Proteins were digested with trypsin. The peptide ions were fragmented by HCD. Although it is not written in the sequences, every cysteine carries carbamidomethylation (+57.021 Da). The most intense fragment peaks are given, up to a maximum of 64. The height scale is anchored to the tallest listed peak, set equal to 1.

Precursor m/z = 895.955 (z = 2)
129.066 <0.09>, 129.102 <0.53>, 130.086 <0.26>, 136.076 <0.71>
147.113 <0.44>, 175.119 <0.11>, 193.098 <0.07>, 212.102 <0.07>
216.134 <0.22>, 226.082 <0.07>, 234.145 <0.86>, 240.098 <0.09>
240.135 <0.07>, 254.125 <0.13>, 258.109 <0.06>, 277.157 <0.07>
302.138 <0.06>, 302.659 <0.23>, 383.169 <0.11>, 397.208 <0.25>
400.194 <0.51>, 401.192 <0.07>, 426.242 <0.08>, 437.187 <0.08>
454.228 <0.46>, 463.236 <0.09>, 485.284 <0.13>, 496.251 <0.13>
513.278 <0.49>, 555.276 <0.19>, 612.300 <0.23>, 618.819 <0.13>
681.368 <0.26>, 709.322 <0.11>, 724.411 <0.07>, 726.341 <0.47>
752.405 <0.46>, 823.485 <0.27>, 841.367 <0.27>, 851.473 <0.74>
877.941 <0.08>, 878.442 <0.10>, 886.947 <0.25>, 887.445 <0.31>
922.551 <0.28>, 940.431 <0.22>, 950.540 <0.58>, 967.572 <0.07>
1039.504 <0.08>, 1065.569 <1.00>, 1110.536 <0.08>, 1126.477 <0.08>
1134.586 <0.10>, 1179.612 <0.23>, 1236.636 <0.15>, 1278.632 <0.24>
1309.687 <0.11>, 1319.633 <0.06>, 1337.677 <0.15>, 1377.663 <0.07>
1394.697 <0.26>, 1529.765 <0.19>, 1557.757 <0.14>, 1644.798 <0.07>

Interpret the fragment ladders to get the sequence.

A precursor at m/z 895.955 with charge 2+ means a neutral mass of 1789.895 Da.

y series, read from the C-terminus, starting from water plus a proton (19.018):
y1 147.113: +128.095 = K
y2 234.145: +87.032 = S
y3 397.208: +163.063 = Y
y4 454.228: +57.020 = G
y5 555.276: +101.048 = T
y6 612.300: +57.024 = G
y7 726.341: +114.041 = N
y8 841.367: +115.026 = D
y9 940.431: +99.064 = V
y10 1039.504: +99.073 = V
y11 1110.536: +71.032 = A
y13 1278.632: +168.096 = possibly A + P (order not shown)
From the last y ion to the intact peptide (MH+): 512.27 = residues left unassigned

From the N-terminus, the b series, with one proton (1.007) as its origin:
b? 400.194: +399.187 = residues left unassigned
b? 513.278: +113.084 = L/I
b? 681.368: +168.090 = possibly A + P (order not shown)
b? 752.405: +71.037 = A
b? 851.473: +99.068 = V
b? 950.540: +99.067 = V
b? 1065.569: +115.029 = D
b? 1179.612: +114.043 = N
b? 1236.636: +57.024 = G
b? 1337.677: +101.041 = T
b? 1394.697: +57.020 = G
b? 1557.757: +163.060 = Y
b? 1644.798: +87.041 = S
Whole peptide (MH+, less water) minus the last b ion: 128.09 = K

Partial sequence: [399.187]L[168.090]AVVDNGTGYSK. Leu and Ile weigh the same, so both are written L.

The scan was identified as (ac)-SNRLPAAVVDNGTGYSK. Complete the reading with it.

399.187: (ac)-SNR, 399.187 by calculation
168.090: PA, 168.090 by calculation
Its calculated mass is 1789.896 Da, and the precursor gives 1789.895.

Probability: 0.99
Explained peaks: y(1) 147.113 | y(2) 234.145 | y(3) 397.208 | y(4) 454.228 | y(5) 555.276 | y(6) 612.300 | y(7) 726.341 | y(8) 841.367 | y(9) 940.431 | y(10) 1039.504 | y(11) 1110.536 | y(13) 1278.632 | b(3) 400.194 | b(4) 513.278 | b(6) 681.368 | b(7) 752.405 | b(8) 851.473 | b(8)++ 426.242 | b(9) 950.540 | b(10) 1065.569 | b(11) 1179.612 | b(12) 1236.636 | b(12)++ 618.819 | b(13) 1337.677 | b(14) 1394.697 | b(15) 1557.757 | b(16) 1644.798 | y(1)-H2O 129.102 | y(1)-NH3 130.086 | y(2)-H2O 216.134 | b(2)-H2O 226.082 | b(3)-NH3 383.169 | b(4)-NH3 496.251 | b(14)-NH3 1377.663 | a(4) 485.284 | a(7) 724.411 | a(9) 922.551 | a(13) 1309.687 | a(15) 1529.765 | precursor-H2O++ 886.947 | precursor-NH3++ 887.445 | internal-PAA 240.135 | immonium Y 136.076